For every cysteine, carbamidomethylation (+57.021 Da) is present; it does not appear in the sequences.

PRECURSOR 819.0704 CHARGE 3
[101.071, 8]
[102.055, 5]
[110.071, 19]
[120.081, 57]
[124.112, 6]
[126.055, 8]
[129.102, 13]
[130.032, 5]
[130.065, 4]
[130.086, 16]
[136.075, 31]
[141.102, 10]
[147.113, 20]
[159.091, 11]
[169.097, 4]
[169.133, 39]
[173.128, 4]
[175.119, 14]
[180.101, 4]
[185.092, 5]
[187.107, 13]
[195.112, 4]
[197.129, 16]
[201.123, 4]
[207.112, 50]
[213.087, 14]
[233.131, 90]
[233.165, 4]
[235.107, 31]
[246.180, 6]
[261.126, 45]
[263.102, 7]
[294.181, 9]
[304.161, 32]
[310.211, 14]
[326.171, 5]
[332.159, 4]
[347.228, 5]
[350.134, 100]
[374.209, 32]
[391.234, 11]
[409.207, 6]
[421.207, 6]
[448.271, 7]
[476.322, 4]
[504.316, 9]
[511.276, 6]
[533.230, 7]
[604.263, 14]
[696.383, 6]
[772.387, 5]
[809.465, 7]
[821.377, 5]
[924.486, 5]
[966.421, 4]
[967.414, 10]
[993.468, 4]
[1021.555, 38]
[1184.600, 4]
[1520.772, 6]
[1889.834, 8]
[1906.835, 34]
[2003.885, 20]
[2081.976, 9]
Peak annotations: 147.113 y1 +K | 246.180 y2 +V | 347.228 y3 +T | 448.271 y4 +T | 696.383 y6 +TF | 809.465 y7 +L | 924.486 y8 +D | 1021.555 y9 +P | 511.276 y9²⁺ | 1184.600 y10 +Y | 2081.976 y18 | 261.126 b2 +M(ox)I | 374.209 b3 +I | 129.102 y1-H2O | 130.086 y1-NH3 | 197.129 b2-CH4SO | 310.211 b3-CH4SO | 233.131 a2 | 173.128 internal TV-CO | 185.092 internal PD-CO | 201.123 internal TV | 213.087 internal PD | 326.171 internal PDL | 101.071 imm Q | 110.071 imm H | 120.081 imm F | 136.075 imm Y | 159.091 imm W
ID: M(ox)IIWGNHSSTQYPDLTFTTVK, confident
Mods: oxidation on M1; Formula: C111H167N27O34S; Precursor mass error: +0.2 ppm; Share of listed intensity explained: 50%; Backbone bonds with an ion: 11 of 20; Measured neutral mass: 2454.189 Da; Order taken from the database: M1-I2, W4-Q11, T16-F17

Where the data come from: Digestion was done with trypsin. Instrument used: Q Exactive. Fragment peaks have been charge-reduced to 1+ wherever their charge could be determined.